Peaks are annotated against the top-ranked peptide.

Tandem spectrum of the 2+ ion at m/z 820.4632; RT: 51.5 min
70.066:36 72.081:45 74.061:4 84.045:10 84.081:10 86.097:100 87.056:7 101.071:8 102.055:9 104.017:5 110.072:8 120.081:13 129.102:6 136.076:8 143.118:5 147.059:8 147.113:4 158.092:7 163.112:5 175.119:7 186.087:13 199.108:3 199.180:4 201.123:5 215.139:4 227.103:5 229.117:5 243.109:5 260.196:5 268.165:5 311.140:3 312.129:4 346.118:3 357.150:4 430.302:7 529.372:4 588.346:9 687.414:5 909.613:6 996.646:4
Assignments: 70.066: imm P | 72.081: imm V | 84.081: imm K-NH3 | 86.097: imm L/I | 87.056: a1 | 129.102: y1-H2O | 147.113: y1 | 158.092: a2 | 186.087: b2 | 201.123: internal-LS | 243.109: b3 | 260.196: y2 | 268.165: internal-PAV | 346.118: internal-GNC(pam) | 357.150: b4 | 430.302: y4 | 529.372: y5 | 909.613: y9 | 996.646: y10
Shortlist: {"NAGNC(pam)LSPAVIVGLLK": 0.99}
Molecular formula: C72H126N20O21S
Error: -0.5 ppm
Bond coverage: 9 of 15
Protein: D-3-phosphoglycerate dehydrogenase (PHGDH, O43175)
Protein's organism: Homo sapiens
Measured neutral mass: 1638.912 Da
Order not shown by the fragments: N1-A2, C5-L6, P8-I11, G13-L14

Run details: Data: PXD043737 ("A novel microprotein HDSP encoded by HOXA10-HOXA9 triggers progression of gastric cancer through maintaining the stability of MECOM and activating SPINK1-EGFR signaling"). Species of origin: Homo sapiens. Proteolytic enzyme: trypsin. The measurements used Q Exactive HF as the mass spectrometer and HCD for fragmentation.